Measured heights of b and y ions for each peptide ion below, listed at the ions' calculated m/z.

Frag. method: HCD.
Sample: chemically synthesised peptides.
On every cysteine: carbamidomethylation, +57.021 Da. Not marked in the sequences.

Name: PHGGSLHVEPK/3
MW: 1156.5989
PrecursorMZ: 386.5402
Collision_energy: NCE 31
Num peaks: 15
147.113 42 y1
235.119 54 b2
244.166 100 y2
305.171 16 y5(2+)
343.672 53 b7(2+)
361.713 10 y6(2+)
393.206 10 b8(2+)
436.194 8 b5
457.728 27 b9(2+)
462.251 22 y9(2+)
472.277 17 y4
530.780 16 y10(2+)
549.278 18 b6
609.336 12 y5
686.337 9 b7

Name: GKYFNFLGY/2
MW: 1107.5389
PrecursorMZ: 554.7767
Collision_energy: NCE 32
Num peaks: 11
182.081 100 y1
186.124 14 b2
239.103 87 y2
349.187 9 b3
352.187 7 y3
379.187 3 b6(2+)
496.255 11 b4
610.298 11 b5
757.367 31 b6
870.451 16 b7
927.472 10 b8

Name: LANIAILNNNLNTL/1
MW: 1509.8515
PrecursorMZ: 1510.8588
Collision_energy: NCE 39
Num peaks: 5
185.128 37 b2
299.171 100 b3
412.255 30 b4
483.293 26 b5
596.377 8 b6

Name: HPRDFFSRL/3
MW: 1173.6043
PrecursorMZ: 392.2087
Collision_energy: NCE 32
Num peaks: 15
132.102 2 y1
196.114 2 b3(2+)
235.119 2 b2
253.627 9 b4(2+)
288.203 1 y2
327.161 1 b5(2+)
375.235 9 y3
400.696 1 b6(2+)
444.212 1 b7(2+)
470.754 4 y7(2+)
506.247 1 b4
519.280 100 y8(2+)
522.303 8 y4
669.372 10 y5
784.399 12 y6

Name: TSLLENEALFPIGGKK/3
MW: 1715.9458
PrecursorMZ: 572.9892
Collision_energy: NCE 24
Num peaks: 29
147.113 1 y1
189.087 27 b2
300.197 13 y6(2+)
302.171 8 b3
373.732 8 y7(2+)
389.251 3 y4
415.255 4 b4
430.274 2 y8(2+)
465.792 2 y9(2+)
502.335 2 y5
530.313 1 y10(2+)
544.298 2 b5
587.335 11 y11(2+)
599.388 40 y6
651.856 44 y12(2+)
658.341 1 b6
708.398 74 y13(2+)
746.456 19 y7
764.940 100 y14(2+)
787.383 5 b7
808.456 25 y15(2+)
858.420 7 b8
859.540 9 y8
930.577 5 y9
971.504 6 b9
1059.620 1 y10
1118.573 1 b10
1173.663 1 y11
1302.705 1 y12

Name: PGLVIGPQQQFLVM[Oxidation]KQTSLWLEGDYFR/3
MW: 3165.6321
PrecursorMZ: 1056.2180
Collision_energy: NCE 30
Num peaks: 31
155.081 33 b2
175.119 13 y1
268.166 93 b3
322.187 3 y2
367.234 100 b4
480.318 34 b5
485.251 24 y3
537.340 11 b6
657.299 22 y5
762.451 2 b8
786.342 16 y6
821.915 7 y13(2+)
890.509 2 b9
895.433 6 y14(2+)
899.426 29 y7
944.967 2 y15(2+)
1001.509 6 y16(2+)
1018.568 6 b10
1075.043 6 y17(2+)
1085.505 31 y8
1165.636 7 b11
1198.589 11 y9
1285.621 15 y10
1315.657 21 y21(2+)
1344.168 41 y22(2+)
1377.789 3 b13
1386.669 21 y11
1400.710 22 y23(2+)
1450.244 7 y24(2+)
1514.727 13 y12
1642.822 3 y13

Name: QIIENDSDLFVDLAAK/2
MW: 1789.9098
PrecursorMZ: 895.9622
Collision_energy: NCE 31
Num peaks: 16
147.113 39 y1
218.150 43 y2
242.150 100 b2
289.187 40 y3
355.234 22 b3
402.271 37 y4
517.298 59 y5
616.366 45 y6
763.435 53 y7
876.519 23 y8
991.546 28 y9
1078.578 43 y10
1193.605 48 y11
1307.648 65 y12
1436.690 44 y13
1549.774 44 y14

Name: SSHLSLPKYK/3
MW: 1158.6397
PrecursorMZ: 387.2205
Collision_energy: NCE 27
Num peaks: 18
147.113 13 y1
175.071 12 b2
256.627 5 b5(2+)
268.166 64 y4(2+)
310.176 41 y2
312.130 18 b3
324.708 3 y5(2+)
424.766 8 y7(2+)
425.214 21 b4
438.271 19 y3
493.295 39 y8(2+)
512.246 59 b5
535.324 100 y4
536.811 11 y9(2+)
625.330 8 b6
648.408 6 y5
735.440 17 y6
848.524 8 y7

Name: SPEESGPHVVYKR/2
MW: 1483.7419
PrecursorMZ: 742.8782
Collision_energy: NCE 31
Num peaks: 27
175.119 77 y1
185.092 49 b2
303.214 19 y2
314.135 45 b3
443.177 46 b4
449.767 17 y7(2+)
466.277 58 y3
478.277 20 y8(2+)
521.793 49 y9(2+)
530.209 16 b5
565.346 81 y4
586.315 45 y10(2+)
587.231 9 b6
650.836 56 y11(2+)
664.414 42 y5
699.362 90 y12(2+)
801.473 14 y6
821.342 19 b8
898.526 76 y7
920.411 40 b9
955.547 100 y8
1019.479 25 b10
1042.579 91 y9
1171.622 46 y10
1182.543 12 b11
1300.664 36 y11
1310.638 21 b12

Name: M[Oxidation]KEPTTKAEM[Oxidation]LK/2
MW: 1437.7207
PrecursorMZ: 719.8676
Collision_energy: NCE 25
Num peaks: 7
276.138 41 b2
405.180 65 b3
582.302 7 y10(2+)
607.312 10 y5
646.815 13 b11(2+)
1034.555 100 y9
1163.598 23 y10